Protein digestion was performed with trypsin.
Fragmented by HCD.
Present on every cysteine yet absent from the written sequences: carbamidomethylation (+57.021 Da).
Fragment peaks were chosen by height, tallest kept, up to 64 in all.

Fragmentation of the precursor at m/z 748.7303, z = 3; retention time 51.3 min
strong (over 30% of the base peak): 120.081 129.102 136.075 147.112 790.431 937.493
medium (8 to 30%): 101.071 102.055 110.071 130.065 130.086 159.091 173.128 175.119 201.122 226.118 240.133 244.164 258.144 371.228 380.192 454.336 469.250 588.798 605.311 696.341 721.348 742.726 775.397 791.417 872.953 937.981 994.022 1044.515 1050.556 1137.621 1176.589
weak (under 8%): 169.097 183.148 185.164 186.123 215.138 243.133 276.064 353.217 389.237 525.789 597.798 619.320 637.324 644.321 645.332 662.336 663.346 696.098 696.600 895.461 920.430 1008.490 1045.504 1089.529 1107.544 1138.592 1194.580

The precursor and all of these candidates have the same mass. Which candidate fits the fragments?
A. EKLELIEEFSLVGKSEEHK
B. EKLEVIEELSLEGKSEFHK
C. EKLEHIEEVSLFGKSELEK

Option C. b and y ion matches: 6 for A, 7 for B and 16 for C.

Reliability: very high
Ion assignments: 129.102 [y1-H2O+]; 937.493 [y8+]; 120.081 [immonium F]; 147.112 [y1+]; 790.431 [y7+]; 110.071 [immonium H]; 240.133 [b2-H2O+]; 742.726 [precursor-H2O+++]; 130.086 [y1-NH3+]; 872.953 [y15++]; 1137.621 [y10+]; 469.250 [y8++]; 605.311 [y5+]; 130.065 [y2-NH3++]; 994.022 [y17++]; 258.144 [b2+]; 201.122 [internal SL]; 588.798 [b10-H2O++]; 173.128 [internal SL-CO]; 380.192 [internal LEH]; 1176.589 [b10-H2O+]; 102.055 [a1+]; 371.228 [b3+]; 186.123 [internal GK]; 525.789 [y9++]; 597.798 [b10++]; 1008.490 [b8+]; 1194.580 [b10+]; 1107.544 [b9+]; 389.237 [y3+]; 619.320 [b5-H2O+]; 215.138 [internal LE-CO]; 645.332 [b11-H2O++]; 353.217 [b3-H2O+]; 243.133 [internal LE]; 637.324 [b5+]